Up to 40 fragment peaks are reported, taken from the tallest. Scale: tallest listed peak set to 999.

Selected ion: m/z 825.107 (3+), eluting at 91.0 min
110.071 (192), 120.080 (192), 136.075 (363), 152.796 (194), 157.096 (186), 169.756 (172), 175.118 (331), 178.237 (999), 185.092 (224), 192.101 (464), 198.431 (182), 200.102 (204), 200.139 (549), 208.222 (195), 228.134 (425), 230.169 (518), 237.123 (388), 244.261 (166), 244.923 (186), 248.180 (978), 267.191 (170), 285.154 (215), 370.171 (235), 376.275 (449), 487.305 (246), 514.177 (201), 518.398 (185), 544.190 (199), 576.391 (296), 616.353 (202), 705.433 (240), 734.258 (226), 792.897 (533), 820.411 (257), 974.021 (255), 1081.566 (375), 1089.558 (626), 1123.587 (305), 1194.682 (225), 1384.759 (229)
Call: NLGLELEK[TMT6plex]EEPGDDETVK[TMT6plex] (prob. 0.90)
Modified residues: a TMT 6/10/11-plex tag on K8 and a TMT 6/10/11-plex tag on K18
Calculated mass: 2472.3001 Da
Intensity explained: 35%
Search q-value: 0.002
Source protein: Small integral membrane protein 24 (SMIM24, A0ABI8AQ00)
Protein positions: 114-131
Protein's organism: Felis catus
Precursor neutral mass: 2472.299 Da
Order not shown by the fragments: N1-L2, L4-E5, L6-E10, P11-D14, T16-V17
Explained peaks: {"a2": 200.139, "b2": 228.134, "intact tag": 230.169, "b3": 285.154, "y1": 376.275, "internal PGDDE": 514.177, "y3": 576.391, "internal EK[TMT6plex]E": 616.353, "y4": 705.433, "y13++": 974.021, "y8": 1089.558, "y16++": 1123.587, "b10": 1384.759}

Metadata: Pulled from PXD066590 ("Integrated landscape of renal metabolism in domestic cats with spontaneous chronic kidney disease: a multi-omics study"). Sample source (organism): Felis catus. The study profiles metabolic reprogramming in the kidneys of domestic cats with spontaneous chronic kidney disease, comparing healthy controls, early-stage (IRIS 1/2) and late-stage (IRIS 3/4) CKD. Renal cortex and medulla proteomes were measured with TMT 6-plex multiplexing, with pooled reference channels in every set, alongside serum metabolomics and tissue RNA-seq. Experimental condition: material: kidney cortex. Digestion of the proteins employed trypsin. Recorded on Orbitrap Fusion Lumos.